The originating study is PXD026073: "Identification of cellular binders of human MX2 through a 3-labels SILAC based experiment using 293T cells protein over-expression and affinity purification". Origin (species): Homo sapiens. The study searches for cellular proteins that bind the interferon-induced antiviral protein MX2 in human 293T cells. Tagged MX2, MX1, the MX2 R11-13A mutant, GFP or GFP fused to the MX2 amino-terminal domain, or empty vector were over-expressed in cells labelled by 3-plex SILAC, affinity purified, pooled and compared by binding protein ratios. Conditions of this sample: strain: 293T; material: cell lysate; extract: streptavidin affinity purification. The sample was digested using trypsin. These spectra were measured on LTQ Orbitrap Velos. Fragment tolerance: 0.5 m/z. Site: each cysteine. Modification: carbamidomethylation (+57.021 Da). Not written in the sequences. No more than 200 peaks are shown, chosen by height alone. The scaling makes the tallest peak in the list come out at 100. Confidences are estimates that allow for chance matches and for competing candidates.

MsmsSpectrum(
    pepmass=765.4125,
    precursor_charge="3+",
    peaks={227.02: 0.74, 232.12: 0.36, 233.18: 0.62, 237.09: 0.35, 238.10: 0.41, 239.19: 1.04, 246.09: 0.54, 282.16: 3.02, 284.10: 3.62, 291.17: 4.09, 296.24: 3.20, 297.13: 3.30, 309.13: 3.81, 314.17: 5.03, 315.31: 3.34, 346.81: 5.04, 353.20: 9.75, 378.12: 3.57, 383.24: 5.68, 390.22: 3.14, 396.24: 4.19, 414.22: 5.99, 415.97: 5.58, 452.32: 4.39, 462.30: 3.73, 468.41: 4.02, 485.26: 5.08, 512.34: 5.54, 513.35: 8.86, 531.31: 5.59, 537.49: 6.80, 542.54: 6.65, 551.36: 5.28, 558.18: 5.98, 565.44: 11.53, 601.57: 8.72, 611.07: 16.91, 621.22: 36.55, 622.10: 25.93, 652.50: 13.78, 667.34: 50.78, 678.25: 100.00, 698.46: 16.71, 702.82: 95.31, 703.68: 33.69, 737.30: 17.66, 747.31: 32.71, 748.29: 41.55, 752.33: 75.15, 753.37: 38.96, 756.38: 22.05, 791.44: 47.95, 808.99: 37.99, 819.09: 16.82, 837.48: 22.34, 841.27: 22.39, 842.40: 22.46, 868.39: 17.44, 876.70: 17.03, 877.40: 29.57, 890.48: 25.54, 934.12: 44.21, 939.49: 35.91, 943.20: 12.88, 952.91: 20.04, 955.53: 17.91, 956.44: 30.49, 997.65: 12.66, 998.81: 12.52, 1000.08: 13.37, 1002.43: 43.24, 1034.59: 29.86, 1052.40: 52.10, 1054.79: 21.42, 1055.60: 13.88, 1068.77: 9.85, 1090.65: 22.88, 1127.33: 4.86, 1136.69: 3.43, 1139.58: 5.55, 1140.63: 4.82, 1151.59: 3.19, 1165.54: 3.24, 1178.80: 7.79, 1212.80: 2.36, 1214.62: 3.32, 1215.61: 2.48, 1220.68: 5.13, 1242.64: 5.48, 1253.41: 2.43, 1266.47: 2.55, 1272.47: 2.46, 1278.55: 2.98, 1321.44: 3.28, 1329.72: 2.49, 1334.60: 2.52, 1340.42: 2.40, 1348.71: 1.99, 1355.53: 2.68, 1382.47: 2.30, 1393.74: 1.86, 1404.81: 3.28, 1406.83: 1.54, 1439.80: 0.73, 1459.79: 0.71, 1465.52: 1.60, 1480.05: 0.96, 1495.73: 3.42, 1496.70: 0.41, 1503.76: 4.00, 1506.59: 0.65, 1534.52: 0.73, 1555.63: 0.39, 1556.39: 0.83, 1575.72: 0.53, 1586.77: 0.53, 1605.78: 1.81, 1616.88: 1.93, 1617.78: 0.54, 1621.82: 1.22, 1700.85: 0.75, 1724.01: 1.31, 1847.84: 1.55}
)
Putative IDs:
- (+42.01)-ALGVEQDLALPAIAVIGDQSSGK (prob. 85%)
- none of these (prob. 15%)
Formula: C100H168N26O35 | Calculated mass: 2293.2165 Da | Explained intensity: 52% | Bonds covered: 13 of 22 | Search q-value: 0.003
Marked peaks:
284.10 b3+
291.17 y3+
383.24 b4+
396.24 y8++
512.34 b5+
611.07 b12++
621.22 y6+
667.34 b13++
678.25 y7+
702.82 b14++
737.30 b7-H2O+
752.33 b15++
791.44 y8+
808.99 b16++
819.09 y17-H2O++
837.48 b17++
868.39 b8+
890.48 y9+
939.49 b9+
956.44 y19++
1002.43 b20++
1034.59 y21++ or b10-H2O+
1052.40 b10+
1220.68 b12+
1242.64 y13+
1404.81 b14+
1503.76 b15+
1616.88 b16+
1617.78 b16+ isotope